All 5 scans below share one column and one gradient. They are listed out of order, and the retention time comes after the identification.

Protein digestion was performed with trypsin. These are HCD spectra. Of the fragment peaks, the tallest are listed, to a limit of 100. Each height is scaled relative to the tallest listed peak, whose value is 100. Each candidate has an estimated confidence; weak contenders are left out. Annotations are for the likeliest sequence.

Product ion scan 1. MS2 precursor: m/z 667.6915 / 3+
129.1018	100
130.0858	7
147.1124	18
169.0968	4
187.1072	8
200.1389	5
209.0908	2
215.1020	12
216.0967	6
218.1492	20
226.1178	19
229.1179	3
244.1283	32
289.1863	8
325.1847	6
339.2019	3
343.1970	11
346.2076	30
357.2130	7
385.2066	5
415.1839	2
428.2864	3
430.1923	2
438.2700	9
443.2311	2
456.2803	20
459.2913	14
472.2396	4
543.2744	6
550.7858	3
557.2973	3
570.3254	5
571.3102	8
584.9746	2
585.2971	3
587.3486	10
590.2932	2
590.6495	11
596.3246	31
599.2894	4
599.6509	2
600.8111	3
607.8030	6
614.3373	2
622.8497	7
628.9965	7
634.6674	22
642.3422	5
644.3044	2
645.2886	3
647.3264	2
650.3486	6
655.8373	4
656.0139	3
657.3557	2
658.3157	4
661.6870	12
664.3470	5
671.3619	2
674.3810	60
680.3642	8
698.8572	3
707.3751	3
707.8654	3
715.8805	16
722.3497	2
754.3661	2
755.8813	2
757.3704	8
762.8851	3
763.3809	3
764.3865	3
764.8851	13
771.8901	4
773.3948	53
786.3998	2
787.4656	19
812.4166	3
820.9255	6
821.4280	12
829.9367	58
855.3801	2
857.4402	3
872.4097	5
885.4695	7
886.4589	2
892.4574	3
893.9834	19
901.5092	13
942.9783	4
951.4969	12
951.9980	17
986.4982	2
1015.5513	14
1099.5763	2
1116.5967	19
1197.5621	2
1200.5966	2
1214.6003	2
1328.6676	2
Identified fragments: 147.1124 y1 | 218.1492 y2 | 289.1863 y3 | 346.2076 y4 | 459.2913 y5 | 587.3486 y6 | 674.3810 y7 | 787.4656 y8 | 901.5092 y9 | 1015.5513 y10 | 1116.5967 y11 | 622.8497 y12²⁺ | 680.3642 y13²⁺ | 715.8805 y14²⁺ | 773.3948 y15²⁺ | 829.9367 y16²⁺ | 893.9834 y17²⁺ | 596.3246 y17³⁺ | 951.4969 y18²⁺ | 634.6674 y18³⁺ | 215.1020 b2 | 343.1970 b3 | 456.2803 b4 | 571.3102 b5 | 642.3422 b6 | 757.3704 b7 | 885.4695 b8 | 550.7858 b10²⁺ | 1214.6003 b11 | 607.8030 b11²⁺ | 664.3470 b12²⁺ | 707.8654 b13²⁺ | 771.8901 b14²⁺ | 892.4574 b17²⁺ | 129.1018 y1-H2O | 130.0858 y1-NH3 | 200.1389 y2-H2O | 570.3254 y6-NH3 | 657.3557 y7-NH3 | 1099.5763 y11-NH3 | 614.3373 y12-NH3²⁺ | 671.3619 y13-H2O²⁺ | 707.3751 y14-NH3²⁺ | 764.3865 y15-H2O²⁺ | 764.8851 y15-NH3²⁺ | 820.9255 y16-H2O²⁺ | 821.4280 y16-NH3²⁺ | 942.9783 y18-NH3²⁺ | 325.1847 b3-H2O | 438.2700 b4-H2O | 1197.5621 b11-NH3 | 599.2894 b11-NH3²⁺ | 655.8373 b12-NH3²⁺ | 698.8572 b13-H2O²⁺ | 762.8851 b14-H2O²⁺ | 763.3809 b14-NH3²⁺ | 187.1072 a2 | 428.2864 a4 | 661.6870 precursor-H2O³⁺ | 216.0967 int. TN | 229.1179 int. LD | 244.1283 int. DK | 357.2130 int. DKL | 415.1839 int. LDAD | 430.1923 int. DADK | 472.2396 int. DKLD | 951.9980 y18²⁺ 13C
Candidate sequences:
1. VDKLDADKTNNLSQIGAAK, firm, 99%
RT: 36.1 min

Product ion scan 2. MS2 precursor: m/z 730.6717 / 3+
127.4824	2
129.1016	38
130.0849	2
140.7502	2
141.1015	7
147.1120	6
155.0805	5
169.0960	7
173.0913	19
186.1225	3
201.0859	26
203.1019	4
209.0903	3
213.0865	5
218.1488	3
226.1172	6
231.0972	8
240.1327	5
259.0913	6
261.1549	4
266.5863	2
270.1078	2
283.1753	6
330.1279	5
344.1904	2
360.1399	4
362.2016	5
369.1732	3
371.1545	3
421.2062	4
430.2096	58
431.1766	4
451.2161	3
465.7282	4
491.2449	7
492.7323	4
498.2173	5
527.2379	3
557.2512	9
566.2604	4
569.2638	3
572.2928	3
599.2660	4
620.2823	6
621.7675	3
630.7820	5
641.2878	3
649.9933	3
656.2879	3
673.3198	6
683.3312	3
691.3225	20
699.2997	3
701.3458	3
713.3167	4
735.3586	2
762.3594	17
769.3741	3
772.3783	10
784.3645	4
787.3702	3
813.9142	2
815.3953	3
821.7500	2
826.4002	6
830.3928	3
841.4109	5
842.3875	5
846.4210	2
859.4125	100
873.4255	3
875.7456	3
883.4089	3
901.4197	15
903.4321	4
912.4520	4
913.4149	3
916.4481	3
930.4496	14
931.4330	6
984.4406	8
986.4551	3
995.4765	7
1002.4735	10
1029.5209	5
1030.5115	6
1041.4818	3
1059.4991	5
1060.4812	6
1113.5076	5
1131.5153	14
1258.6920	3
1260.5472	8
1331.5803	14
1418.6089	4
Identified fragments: 147.1120 y1 | 261.1549 y2 | 362.2016 y3 | 491.2449 y4 | 620.2823 y5 | 691.3225 y6 | 762.3594 y7 | 859.4125 y8 | 430.2096 y8²⁺ | 930.4496 y9 | 465.7282 y9²⁺ | 1059.4991 y10 | 1418.6089 y13 | 201.0859 b2 | 330.1279 b3 | 431.1766 b4 | 673.3198 b6 | 772.3783 b7 | 901.4197 b8 | 451.2161 b8²⁺ | 1002.4735 b9 | 1131.5153 b10 | 566.2604 b10²⁺ | 1260.5472 b11 | 630.7820 b11²⁺ | 1331.5803 b12 | 129.1016 y1-H2O | 130.0849 y1-NH3 | 344.1904 y3-H2O | 841.4109 y8-H2O | 842.3875 y8-NH3 | 421.2062 y8-H2O²⁺ | 913.4149 y9-NH3 | 1041.4818 y10-H2O | 986.4551 y18-H2O²⁺ | 656.2879 b6-NH3 | 883.4089 b8-H2O | 492.7323 b9-H2O²⁺ | 1113.5076 b10-H2O | 557.2512 b10-H2O²⁺ | 621.7675 b11-H2O²⁺ | 173.0913 a2 | 873.4255 a8 | 141.1015 int. AP-CO | 169.0960 int. AP | 203.1019 int. ET-CO | 213.0865 int. ET-H2O | 231.0972 int. ET | 240.1327 int. APA | 259.0913 int. EE | 360.1399 int. EET | 369.1732 int. EAPA | 498.2173 int. PAAEE | 599.2660 int. PAAEET
Candidate sequences:
1. AEETNKVETEEAPAAEETNK, firm, 99%
RT: 27.6 min

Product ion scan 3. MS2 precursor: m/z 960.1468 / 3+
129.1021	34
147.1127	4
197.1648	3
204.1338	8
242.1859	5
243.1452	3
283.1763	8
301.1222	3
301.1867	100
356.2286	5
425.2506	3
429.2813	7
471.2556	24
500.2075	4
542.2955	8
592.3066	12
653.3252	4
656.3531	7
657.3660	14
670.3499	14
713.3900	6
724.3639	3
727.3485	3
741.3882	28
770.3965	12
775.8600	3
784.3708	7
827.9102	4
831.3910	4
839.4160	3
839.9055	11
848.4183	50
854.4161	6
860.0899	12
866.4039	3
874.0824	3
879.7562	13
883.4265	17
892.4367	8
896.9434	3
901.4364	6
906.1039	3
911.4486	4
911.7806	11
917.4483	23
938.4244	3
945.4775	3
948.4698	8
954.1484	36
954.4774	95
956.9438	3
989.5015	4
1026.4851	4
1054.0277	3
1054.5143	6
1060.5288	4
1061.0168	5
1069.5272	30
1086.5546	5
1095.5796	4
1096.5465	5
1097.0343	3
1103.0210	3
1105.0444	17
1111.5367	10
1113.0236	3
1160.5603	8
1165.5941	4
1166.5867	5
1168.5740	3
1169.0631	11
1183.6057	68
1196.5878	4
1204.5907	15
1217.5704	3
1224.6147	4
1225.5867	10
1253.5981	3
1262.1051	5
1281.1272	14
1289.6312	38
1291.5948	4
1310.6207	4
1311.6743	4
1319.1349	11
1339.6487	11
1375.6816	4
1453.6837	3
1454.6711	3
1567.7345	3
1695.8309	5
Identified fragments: 147.1127 y1 | 204.1338 y2 | 301.1867 y3 | 429.2813 y4 | 657.3660 y6 | 901.4364 y8 | 1086.5546 y10 | 1183.6057 y11 | 592.3066 y11²⁺ | 656.3531 y12²⁺ | 770.3965 y14²⁺ | 827.9102 y15²⁺ | 892.4367 y16²⁺ | 956.9438 y17²⁺ | 1069.5272 y19²⁺ | 1105.0444 y20²⁺ | 1169.0631 y21²⁺ | 1204.5907 y22²⁺ | 1262.1051 y23²⁺ | 1319.1349 y24²⁺ | 879.7562 y24³⁺ | 1375.6816 y25²⁺ | 917.4483 y25³⁺ | 242.1859 b2 | 356.2286 b3 | 471.2556 b4 | 542.2955 b5 | 670.3499 b6 | 741.3882 b7 | 1095.5796 b10 | 1224.6147 b11 | 1339.6487 b12 | 1453.6837 b13 | 727.3485 b13²⁺ | 1567.7345 b14 | 784.3708 b14²⁺ | 1695.8309 b15 | 848.4183 b15²⁺ | 896.9434 b16²⁺ | 989.5015 b18²⁺ | 1054.0277 b19²⁺ | 1111.5367 b20²⁺ | 1225.5867 b22²⁺ | 1289.6312 b23²⁺ | 129.1021 y1-H2O | 283.1763 y3-H2O | 883.4265 y8-H2O | 1165.5941 y11-H2O | 1166.5867 y11-NH3 | 1060.5288 y19-H2O²⁺ | 1061.0168 y19-NH3²⁺ | 1160.5603 y21-NH3²⁺ | 1253.5981 y23-NH3²⁺ | 1310.6207 y24-NH3²⁺ | 653.3252 b6-NH3 | 724.3639 b7-NH3 | 775.8600 b14-NH3²⁺ | 839.4160 b15-H2O²⁺ | 839.9055 b15-NH3²⁺ | 1103.0210 b20-NH3²⁺ | 713.3900 a7 | 954.1484 precursor-H2O³⁺ | 954.4774 precursor-NH3³⁺ | 243.1452 int. NK | 425.2506 int. QAPK
Candidate sequences:
1. KLNDAQAPKEEDNNKPGKEDNNKPGK, firm, 99%
RT: 23.3 min

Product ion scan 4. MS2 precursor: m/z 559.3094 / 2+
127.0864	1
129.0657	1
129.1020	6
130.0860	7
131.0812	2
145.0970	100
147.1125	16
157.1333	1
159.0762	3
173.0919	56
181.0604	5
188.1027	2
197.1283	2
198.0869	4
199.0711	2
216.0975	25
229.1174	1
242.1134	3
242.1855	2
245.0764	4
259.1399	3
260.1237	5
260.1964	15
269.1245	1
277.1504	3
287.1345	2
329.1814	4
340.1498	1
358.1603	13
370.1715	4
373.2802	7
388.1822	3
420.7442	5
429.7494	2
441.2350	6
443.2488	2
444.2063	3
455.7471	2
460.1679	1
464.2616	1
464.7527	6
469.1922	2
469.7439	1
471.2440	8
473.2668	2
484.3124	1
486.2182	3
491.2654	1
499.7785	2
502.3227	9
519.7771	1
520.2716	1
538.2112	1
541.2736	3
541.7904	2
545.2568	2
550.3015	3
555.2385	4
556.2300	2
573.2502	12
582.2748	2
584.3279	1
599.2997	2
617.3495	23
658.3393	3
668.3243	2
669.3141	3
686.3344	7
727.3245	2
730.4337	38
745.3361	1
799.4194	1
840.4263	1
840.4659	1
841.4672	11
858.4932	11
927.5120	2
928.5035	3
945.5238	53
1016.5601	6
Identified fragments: 147.1125 y1 | 260.1964 y2 | 373.2802 y3 | 502.3227 y4 | 617.3495 y5 | 730.4337 y6 | 858.4932 y7 | 429.7494 y7²⁺ | 945.5238 y8 | 473.2668 y8²⁺ | 1016.5601 y9 | 173.0919 b2 | 260.1237 b3 | 388.1822 b4 | 745.3361 b7 | 129.1020 y1-H2O | 130.0860 y1-NH3 | 242.1855 y2-H2O | 484.3124 y4-H2O | 841.4672 y7-NH3 | 420.7442 y7-H2O²⁺ | 927.5120 y8-H2O | 928.5035 y8-NH3 | 464.2616 y8-H2O²⁺ | 464.7527 y8-NH3²⁺ | 499.7785 y9-H2O²⁺ | 242.1134 b3-H2O | 370.1715 b4-H2O | 727.3245 b7-H2O | 145.0970 a2 | 550.3015 precursor-H2O²⁺ | 131.0812 int. AS-CO | 159.0762 int. AS | 188.1027 int. SQ-CO | 198.0869 int. SQ-H2O | 216.0975 int. SQ | 229.1174 int. ID | 245.0764 int. DE | 269.1245 int. ASQ-H2O | 287.1345 int. ASQ | 329.1814 int. SQI | 340.1498 int. IDE-H2O | 358.1603 int. IDE | 444.2063 int. SQID | 471.2440 int. IDEI | 486.2182 int. QIDE
Candidate sequences:
1. TASQIDEIIK, firm, 99%
RT: 45.7 min

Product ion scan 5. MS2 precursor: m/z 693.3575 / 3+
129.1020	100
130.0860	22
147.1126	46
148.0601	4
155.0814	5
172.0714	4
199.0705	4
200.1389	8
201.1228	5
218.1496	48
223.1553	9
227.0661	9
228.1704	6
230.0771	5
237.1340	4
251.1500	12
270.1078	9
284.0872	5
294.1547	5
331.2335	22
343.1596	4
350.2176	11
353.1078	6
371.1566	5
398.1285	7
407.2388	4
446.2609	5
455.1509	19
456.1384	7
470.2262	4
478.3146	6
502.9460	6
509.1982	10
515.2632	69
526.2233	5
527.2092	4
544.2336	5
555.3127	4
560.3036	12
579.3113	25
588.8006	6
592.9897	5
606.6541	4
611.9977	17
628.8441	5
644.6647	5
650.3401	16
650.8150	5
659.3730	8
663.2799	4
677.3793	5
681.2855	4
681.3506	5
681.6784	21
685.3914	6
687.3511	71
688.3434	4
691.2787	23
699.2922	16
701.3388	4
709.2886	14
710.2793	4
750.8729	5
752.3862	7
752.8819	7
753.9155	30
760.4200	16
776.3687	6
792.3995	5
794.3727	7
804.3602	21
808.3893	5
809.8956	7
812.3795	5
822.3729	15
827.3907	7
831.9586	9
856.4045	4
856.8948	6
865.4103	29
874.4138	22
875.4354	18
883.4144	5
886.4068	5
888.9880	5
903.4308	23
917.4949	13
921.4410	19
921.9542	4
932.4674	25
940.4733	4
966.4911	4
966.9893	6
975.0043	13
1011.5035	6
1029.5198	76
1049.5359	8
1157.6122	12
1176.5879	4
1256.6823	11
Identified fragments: 147.1126 y1 | 218.1496 y2 | 331.2335 y3 | 446.2609 y4 | 560.3036 y5 | 659.3730 y6 | 760.4200 y7 | 932.4674 y9 | 1029.5198 y10 | 515.2632 y10²⁺ | 1157.6122 y11 | 579.3113 y11²⁺ | 1256.6823 y12 | 628.8441 y12²⁺ | 831.9586 y16²⁺ | 888.9880 y17²⁺ | 592.9897 y17³⁺ | 917.4949 y18²⁺ | 611.9977 y18³⁺ | 975.0043 y19²⁺ | 650.3401 y19³⁺ | 822.3729 b8 | 921.4410 b9 | 1049.5359 b10 | 874.4138 b17²⁺ | 129.1020 y1-H2O | 130.0860 y1-NH3 | 200.1389 y2-H2O | 201.1228 y2-NH3 | 1011.5035 y10-H2O | 227.0661 b2-H2O | 284.0872 b3-H2O | 398.1285 b4-H2O | 455.1509 b5-H2O | 456.1384 b5-NH3 | 804.3602 b8-H2O | 903.4308 b9-H2O | 650.8150 b13-H2O²⁺ | 701.3388 b14-H2O²⁺ | 750.8729 b15-H2O²⁺ | 808.3893 b16-NH3²⁺ | 865.4103 b17-H2O²⁺ | 921.9542 b18-H2O²⁺ | 794.3727 a8 | 687.3511 precursor-H2O³⁺ | 155.0814 int. PG | 172.0714 int. GN | 223.1553 int. IH-CO | 228.1704 int. VK | 230.0771 int. ND | 237.1340 int. HV | 251.1500 int. IH | 270.1078 int. PGD | 343.1596 int. NDI | 350.2176 int. IHV | 371.1566 int. PGDT | 407.2388 int. GIHV | 470.2262 int. PGDTV
Candidate sequences:
1. EDGNGIHVVKPGDTVNDIAK, firm, 99%
RT: 41.4 min